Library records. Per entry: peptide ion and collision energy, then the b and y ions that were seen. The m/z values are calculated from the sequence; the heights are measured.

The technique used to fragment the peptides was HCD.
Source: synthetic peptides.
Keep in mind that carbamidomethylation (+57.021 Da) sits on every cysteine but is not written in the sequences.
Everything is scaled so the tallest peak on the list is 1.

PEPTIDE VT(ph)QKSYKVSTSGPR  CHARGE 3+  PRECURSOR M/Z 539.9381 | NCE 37
175.119/0.03 <y1+>; 259.140/0.01 <y5++>; 272.172/0.02 <y2+>; 329.193/0.08 <y3+>; 416.225/0.24 <y4+>; 497.769/0.03 <y9++>
517.273/0.27 <y5+>; 541.285/0.09 <y10++>; 604.305/1.00 <y6+>; 669.362/0.02 <y12++>; 703.373/0.50 <y7+>; 831.468/0.14 <y8+>
994.532/0.11 <y9+>; 1081.564/0.25 <y10+>; 1209.659/0.03 <y11+>

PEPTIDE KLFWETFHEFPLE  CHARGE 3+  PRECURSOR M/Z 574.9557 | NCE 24
148.060/0.70 <y1+>; 261.145/0.05 <y2+>; 358.197/0.05 <y3+>; 545.279/0.01 <b8++>; 609.801/0.14 <b9++>; 683.335/1.00 <b10++>
731.861/0.41 <b11++>; 788.403/0.71 <b12++>; 1218.594/0.01 <b9+>

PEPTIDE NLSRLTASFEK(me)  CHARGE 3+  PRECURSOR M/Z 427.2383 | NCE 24
161.128/0.02 <y1+>; 228.134/0.04 <b2+>; 262.639/0.04 <y4++>; 290.171/0.03 <y2+>; 298.158/0.02 <y5++>; 437.239/0.06 <y3+>
483.274/0.03 <y8++>; 524.271/0.16 <y4+>; 526.790/1.00 <y9++>; 583.332/0.22 <y10++>; 584.352/0.02 <b5+>; 595.309/0.12 <y5+>
696.356/0.02 <y6+>; 809.440/0.01 <y7+>

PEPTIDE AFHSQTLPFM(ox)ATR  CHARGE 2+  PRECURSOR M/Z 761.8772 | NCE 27
175.119/0.06 <y1+>; 219.113/0.01 <b2+>; 276.167/0.03 <y2+>; 347.204/0.04 <y3+>; 356.172/0.64 <b3+>; 443.204/0.21 <b4+>
494.239/0.01 <y4+>; 571.262/0.19 <b5+>; 641.308/0.01 <y5+>; 652.824/1.00 <y11++>; 672.310/0.18 <b6+>; 726.359/0.12 <y12++>
738.360/0.73 <y6+>; 785.394/0.29 <b7+>; 851.444/0.21 <y7+>; 952.492/0.32 <y8+>; 1080.551/0.23 <y9+>; 1167.583/0.47 <y10+>
1304.642/0.02 <y11+>

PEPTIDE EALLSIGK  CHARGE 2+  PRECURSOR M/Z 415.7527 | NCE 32
147.113/0.09 <y1+>; 201.087/0.14 <b2+>; 204.134/0.76 <y2+>; 259.171/0.02 <y5++>; 314.171/0.02 <b3+>; 315.713/0.02 <y6++>
317.218/0.26 <y3+>; 404.250/1.00 <y4+>; 517.334/0.53 <y5+>; 630.419/0.19 <y6+>; 701.456/0.04 <y7+>

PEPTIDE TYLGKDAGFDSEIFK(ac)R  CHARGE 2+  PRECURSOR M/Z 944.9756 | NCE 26
175.119/0.26 <y1+>; 265.118/0.64 <b2+>; 345.224/0.09 <y2+>; 378.202/0.25 <b3+>; 435.224/0.07 <b4+>; 492.293/0.28 <y3+>
563.319/0.08 <b5+>; 605.377/0.20 <y4+>; 678.346/0.43 <b6+>; 727.867/0.17 <y12++>; 749.383/0.33 <b7+>; 756.378/0.63 <y13++>
812.920/1.00 <y14++>; 821.452/0.59 <y6+>; 894.452/0.07 <y15++>; 936.479/1.00 <y7+>; 1068.500/0.11 <b10+>; 1083.547/0.20 <y8+>
1140.568/0.75 <y9+>; 1211.605/0.56 <y10+>; 1326.632/0.99 <y11+>; 1511.749/0.31 <y13+>; 1624.833/0.10 <y14+>